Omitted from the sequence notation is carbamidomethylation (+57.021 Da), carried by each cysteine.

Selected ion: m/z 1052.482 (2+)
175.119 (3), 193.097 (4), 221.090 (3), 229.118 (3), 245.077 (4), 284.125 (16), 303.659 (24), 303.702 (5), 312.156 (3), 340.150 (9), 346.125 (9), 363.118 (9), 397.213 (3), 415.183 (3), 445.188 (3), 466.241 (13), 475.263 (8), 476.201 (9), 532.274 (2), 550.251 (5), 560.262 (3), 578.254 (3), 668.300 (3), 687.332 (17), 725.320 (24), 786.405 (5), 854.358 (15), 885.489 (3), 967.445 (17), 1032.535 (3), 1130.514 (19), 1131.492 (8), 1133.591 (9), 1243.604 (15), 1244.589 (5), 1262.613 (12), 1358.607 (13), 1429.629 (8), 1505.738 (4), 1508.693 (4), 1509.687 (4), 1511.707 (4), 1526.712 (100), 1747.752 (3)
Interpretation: EDLGYPADLYLEGSDQYR
Confidence: very high
Alternative assignments: none close
Formula: C93H134N22O34
Calculated mass: 2102.9433 Da
Bond coverage: 12 of 17
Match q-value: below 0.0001
Source protein: Isoleucine--tRNA ligase (ileS, Q8DVD3)
Residues: 543-560
Fragment ions:
* 1526.712 = y13
* 725.320 = y6
* 1130.514 = y9
* 967.445 = y8
* 284.125 = PAD internal
* 1243.604 = y10
* 854.358 = y7
* 466.241 = y3
* 1358.607 = y11
* 340.150 = b3-18
* 550.251 = a5
* 245.077 = b2
* 193.097 = GY-28 internal
* 1509.687 = y13-17
* 1508.693 = y13-18
* 175.119 = y1
* 415.183 = b4
* 221.090 = GY internal
* 668.300 = y5
* 578.254 = b5
Apparently also in the isolation window: VEADANGWETFVVPDSVGGR (2+, m/z 1053.00): b2 229.118, y5 475.263, y8 786.405, y11 1133.591, y14 1505.738

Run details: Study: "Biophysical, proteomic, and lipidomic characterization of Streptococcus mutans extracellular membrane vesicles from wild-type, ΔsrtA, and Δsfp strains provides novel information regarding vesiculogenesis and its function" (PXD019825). The sample was prepared from Streptococcus mutans serotype C. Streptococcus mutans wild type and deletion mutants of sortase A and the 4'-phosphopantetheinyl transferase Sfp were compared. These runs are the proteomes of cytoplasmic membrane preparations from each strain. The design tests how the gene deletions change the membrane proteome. Sample conditions: material: cytoplasmic membrane; medium: Terleckyj defined medium; genotype: wild type. Cleaved with trypsin. Run on Q Exactive HF.